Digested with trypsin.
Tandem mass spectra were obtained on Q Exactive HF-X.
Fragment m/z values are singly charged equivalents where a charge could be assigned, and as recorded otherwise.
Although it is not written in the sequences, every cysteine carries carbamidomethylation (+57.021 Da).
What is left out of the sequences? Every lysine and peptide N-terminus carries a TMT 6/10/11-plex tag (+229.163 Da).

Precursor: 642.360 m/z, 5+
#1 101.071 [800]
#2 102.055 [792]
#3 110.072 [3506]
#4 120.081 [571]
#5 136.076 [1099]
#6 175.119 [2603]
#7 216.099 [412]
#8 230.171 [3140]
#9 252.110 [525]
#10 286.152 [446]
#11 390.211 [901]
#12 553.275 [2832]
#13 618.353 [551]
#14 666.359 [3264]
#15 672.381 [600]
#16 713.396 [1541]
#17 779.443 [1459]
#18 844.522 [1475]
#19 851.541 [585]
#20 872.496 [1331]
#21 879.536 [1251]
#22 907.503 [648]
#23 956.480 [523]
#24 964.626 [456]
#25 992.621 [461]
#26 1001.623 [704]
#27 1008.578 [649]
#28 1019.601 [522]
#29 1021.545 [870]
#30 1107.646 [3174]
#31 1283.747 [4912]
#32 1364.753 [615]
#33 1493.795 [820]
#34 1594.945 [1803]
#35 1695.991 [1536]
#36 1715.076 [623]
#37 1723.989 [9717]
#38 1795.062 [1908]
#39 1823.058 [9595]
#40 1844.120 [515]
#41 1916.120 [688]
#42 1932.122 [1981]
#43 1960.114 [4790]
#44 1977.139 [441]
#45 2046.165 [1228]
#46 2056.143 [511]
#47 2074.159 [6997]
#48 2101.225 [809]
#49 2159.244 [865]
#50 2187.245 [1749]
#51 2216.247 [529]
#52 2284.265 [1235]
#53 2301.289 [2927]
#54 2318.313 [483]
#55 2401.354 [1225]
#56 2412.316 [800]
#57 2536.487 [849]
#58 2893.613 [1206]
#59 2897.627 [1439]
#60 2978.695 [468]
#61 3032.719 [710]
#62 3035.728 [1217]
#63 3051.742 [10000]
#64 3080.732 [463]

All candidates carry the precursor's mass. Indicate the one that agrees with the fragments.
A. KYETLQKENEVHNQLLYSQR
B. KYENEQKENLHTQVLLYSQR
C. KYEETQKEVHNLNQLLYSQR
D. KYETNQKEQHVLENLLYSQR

KYEETQKEVHNLNQLLYSQR (C). The counts of b and y ions that match are 10 for A, 6 for B, 16 for C and 6 for D.

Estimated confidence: near certain, 99%
Peak assignments: 175.119 (y1) | 390.211 (y3) | 553.275 (y4) | 666.359 (y5) | 779.443 (y6) | 907.503 (y7) | 1021.545 (y8) | 879.536 (b3) | 1008.578 (b4) | 1594.945 (b7) | 1723.989 (b8) | 1823.058 (b9) | 1960.114 (b10) | 2074.159 (b11) | 2187.245 (b12) | 2301.289 (b13) | 286.152 (y2-NH3) | 2056.143 (b11-H2O) | 2284.265 (b13-NH3) | 2412.316 (b14-NH3) | 851.541 (a3) | 1695.991 (a8) | 1795.062 (a9) | 1932.122 (a10) | 2046.165 (a11) | 2159.244 (a12) | 216.099 (int SQ) | 252.110 (int HN) | 101.071 (Imm-Q) | 102.055 (Imm-E) | 110.072 (Imm-H) | 136.076 (Imm-Y) | 230.171 (cleaved tag)